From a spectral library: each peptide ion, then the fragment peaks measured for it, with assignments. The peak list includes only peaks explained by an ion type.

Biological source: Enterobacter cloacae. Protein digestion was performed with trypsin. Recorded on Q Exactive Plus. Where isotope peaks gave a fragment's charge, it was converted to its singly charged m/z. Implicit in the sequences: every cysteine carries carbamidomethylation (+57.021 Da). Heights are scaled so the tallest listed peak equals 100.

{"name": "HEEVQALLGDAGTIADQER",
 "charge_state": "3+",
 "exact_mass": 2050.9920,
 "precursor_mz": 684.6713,
 "peaks": [[159.076,2.3,"int. GT"],[175.119,9.7,"y1"],[201.123,2.0,"int. EV-CO"],[229.118,2.7,"int. EV"],[244.093,2.6,"int. DQ"],[267.110,5.5,"b2"],[286.139,11.3,"int. LGD"],[300.154,1.9,"int. IAD"],[304.161,2.6,"y2"],[396.151,3.4,"b3"],[399.225,2.8,"int. LLGD"],[415.193,2.3,"y3-NH3"],[432.221,20.3,"y3"],[495.223,12.4,"b4"],[547.248,17.1,"y4"],[618.285,56.5,"y5"],[623.279,33.4,"b5"],[694.316,100.0,"b6"],[731.370,27.3,"y6"],[779.405,10.1,"y15(2+)"],[789.394,2.6,"b7-H2O"],[790.380,5.0,"b7-NH3"],[807.401,91.7,"b7"],[832.418,19.5,"y7"],[871.426,15.9,"y8-H2O"],[889.439,51.8,"y8"],[920.485,23.8,"b8"],[942.467,10.6,"y9-H2O"],[960.475,17.8,"y9"],[977.510,6.1,"b9"],[1057.494,6.0,"y10-H2O"],[1075.502,9.7,"y10"],[1092.526,9.5,"b10"],[1114.515,16.8,"y11-H2O"],[1132.525,37.7,"y11"],[1163.572,4.2,"b11"],[1227.599,5.6,"y12-H2O"],[1245.609,10.0,"y12"],[1303.634,7.9,"b13-H2O"],[1321.640,2.9,"b13"]]}
Reliability: 99%

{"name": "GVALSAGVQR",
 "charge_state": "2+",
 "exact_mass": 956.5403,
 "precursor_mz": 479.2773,
 "peaks": [[72.082,7.2,"immonium V"],[84.045,1.8,"immonium Q-NH3"],[86.097,26.2,"immonium L/I"],[129.103,45.4,"a2"],[131.082,2.4,"int. SA-CO"],[157.098,42.9,"b2"],[157.134,15.6,"int. AL-CO"],[159.077,2.6,"int. SA"],[173.129,4.8,"int. LS-CO"],[175.120,7.0,"y1"],[183.113,8.5,"int. LS-H2O"],[185.129,7.9,"int. AL"],[201.124,2.2,"int. LS"],[216.099,1.0,"int. SAG"],[228.135,44.1,"b3"],[254.152,1.6,"int. ALS-H2O"],[272.161,3.1,"int. ALS"],[286.152,4.5,"y2-NH3"],[300.168,1.4,"y6-H2O(2+)"],[303.178,2.9,"y2"],[309.174,1.2,"y6(2+)"],[315.166,3.3,"int. SAGV"],[402.247,1.8,"y3"],[459.269,23.7,"y4"],[470.273,2.2,"prec-H2O(2+)"],[530.305,27.7,"y5"],[599.328,1.9,"y6-H2O"],[600.314,2.6,"y6-NH3"],[617.338,100.0,"y6"],[730.422,28.5,"y7"],[783.435,2.1,"b9"],[783.445,2.9,"y8-H2O"],[801.458,38.4,"y8"]]}
Reliability: 99%

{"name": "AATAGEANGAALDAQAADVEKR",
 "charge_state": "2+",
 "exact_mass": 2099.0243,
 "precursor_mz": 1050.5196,
 "peaks": [[173.092,1.0,"int. AT"],[175.119,7.9,"y1"],[187.071,1.0,"int. GE"],[226.119,4.0,"b3-H2O"],[244.130,3.4,"b3"],[258.110,3.5,"int. AGE"],[297.158,3.6,"b4-H2O"],[303.214,6.4,"y2"],[315.169,1.2,"b4"],[329.149,1.2,"int. AGEA"],[354.178,2.0,"b5-H2O"],[359.158,1.0,"int. TAGE"],[432.259,4.0,"y3"],[483.223,5.2,"b6-H2O"],[501.233,3.9,"b6"],[531.326,11.4,"y4"],[554.258,3.0,"b7-H2O"],[572.274,3.4,"b7"],[646.355,5.8,"y5"],[669.286,2.2,"b8-NH3"],[686.315,2.1,"b8"],[717.388,5.8,"y6"],[725.327,3.2,"b9-H2O"],[726.318,3.2,"b9-NH3"],[743.339,2.9,"b9"],[788.431,11.1,"y7"],[796.362,2.4,"b10-H2O"],[797.353,3.7,"b10-NH3"],[814.379,2.3,"b10"],[868.390,1.2,"b11-NH3"],[885.420,2.9,"b11"],[893.438,2.2,"y18(2+)"],[916.486,4.9,"y8"],[970.974,1.5,"y20-NH3(2+)"],[981.483,2.1,"b12-NH3"],[987.527,27.5,"y9"],[998.478,1.3,"b12"],[1102.551,28.1,"y10"],[1113.515,1.4,"b13"],[1215.637,20.6,"y11"],[1286.681,16.0,"y12"],[1357.706,10.6,"y13"],[1414.729,24.1,"y14"],[1528.772,22.3,"y15"],[1599.807,20.3,"y16"],[1768.868,1.4,"y18-NH3"],[1785.869,2.5,"y18"],[1856.918,3.3,"y19"],[1957.968,7.9,"y20"],[2100.039,100.0,"prec"]]}
Reliability: 99%

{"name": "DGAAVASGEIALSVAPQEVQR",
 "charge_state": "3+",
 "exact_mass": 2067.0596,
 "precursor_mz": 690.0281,
 "peaks": [[143.118,1.9,"int. AV-CO"],[158.092,1.8,"y1-NH3"],[159.077,1.8,"int. AS"],[171.113,2.9,"int. AV"],[173.056,8.8,"b2"],[173.129,2.3,"int. LS-CO"],[175.119,9.9,"y1"],[183.113,3.3,"int. LS-H2O"],[187.108,1.9,"int. SV"],[200.103,2.1,"int. GAA"],[200.139,2.2,"int. VQ-CO"],[201.123,3.0,"int. LS"],[216.099,3.1,"a3"],[226.118,3.1,"int. PQ"],[228.134,14.3,"int. VQ"],[242.150,2.0,"int. AAV"],[244.093,23.1,"b3"],[299.173,2.7,"int. GAAV"],[315.131,20.9,"b4"],[345.141,1.9,"int. ASGE"],[386.206,1.8,"a5"],[402.248,2.5,"y3"],[414.198,8.3,"b5"],[457.240,2.0,"a6"],[485.237,2.6,"b6"],[531.290,2.5,"y4"],[659.350,5.5,"y5"],[739.380,7.4,"y6-NH3"],[756.402,100.0,"y6"],[827.439,38.0,"y7"],[926.505,15.0,"y8"],[942.454,4.7,"b11"],[1013.537,23.1,"y9"],[1126.625,9.1,"y10"],[1197.667,4.9,"y11"]]}
Reliability: 99%

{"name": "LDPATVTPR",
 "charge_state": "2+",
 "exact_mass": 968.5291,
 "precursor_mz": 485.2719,
 "peaks": [[70.066,59.9,"immonium P"],[72.082,14.5,"immonium V"],[74.061,3.9,"immonium T"],[86.097,51.1,"immonium L/I"],[88.040,1.2,"immonium D"],[112.088,2.0,"immonium R-NH3"],[141.103,23.2,"int. PA-CO"],[155.082,3.3,"int. AT-H2O"],[158.093,2.4,"y1-NH3"],[169.098,27.3,"int. PA"],[173.092,1.3,"int. AT"],[175.119,25.0,"y1"],[185.092,2.4,"int. DP-CO"],[201.124,14.8,"a2"],[213.088,1.7,"int. DP"],[229.119,9.3,"b2"],[252.134,2.1,"int. PAT-H2O"],[255.146,3.4,"y2-NH3"],[270.145,6.8,"int. PAT"],[272.173,4.1,"y2"],[278.167,2.3,"y5-H2O(2+)"],[284.123,1.8,"int. DPA"],[356.191,1.0,"y3-NH3"],[373.220,10.2,"y3"],[470.266,1.0,"int. PATVT"],[472.290,15.6,"y4"],[555.326,1.3,"y5-H2O"],[573.337,58.5,"y5"],[626.363,9.4,"y6-H2O"],[644.374,39.3,"y6"],[723.416,39.6,"y7-H2O"],[741.427,100.0,"y7"]]}
Reliability: 99%

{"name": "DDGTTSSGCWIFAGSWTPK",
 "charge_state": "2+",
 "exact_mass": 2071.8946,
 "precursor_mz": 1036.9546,
 "peaks": [[147.113,8.1,"y1"],[159.076,4.0,"int. GT"],[159.092,7.5,"immonium W"],[203.066,2.9,"a2"],[216.097,2.7,"int. AGS"],[226.155,7.3,"y2-H2O"],[231.062,12.4,"b2"],[244.166,53.0,"y2"],[288.083,12.3,"b3"],[327.203,8.7,"y3-H2O"],[345.214,28.3,"y3"],[361.138,3.1,"a4"],[371.121,13.1,"b4-H2O"],[389.131,8.9,"b4"],[460.201,2.7,"int. CWI"],[472.168,22.9,"b5-H2O"],[531.295,7.0,"y4"],[559.197,9.2,"b6-H2O"],[618.331,9.9,"y5"],[646.239,2.7,"b7-H2O"],[675.349,51.9,"y6"],[746.385,49.7,"y7"],[875.445,5.3,"y8-H2O"],[876.435,2.7,"y8-NH3"],[893.454,100.0,"y8"],[1006.538,50.1,"y9"],[1175.587,3.1,"y10-NH3"],[1192.617,39.2,"y10"],[1352.646,21.2,"y11"],[1409.671,56.3,"y12"],[1496.701,54.2,"y13"],[1583.736,41.6,"y14"],[1684.789,10.4,"y15"],[1685.779,14.7,"y15 13C"]]}
Reliability: 99%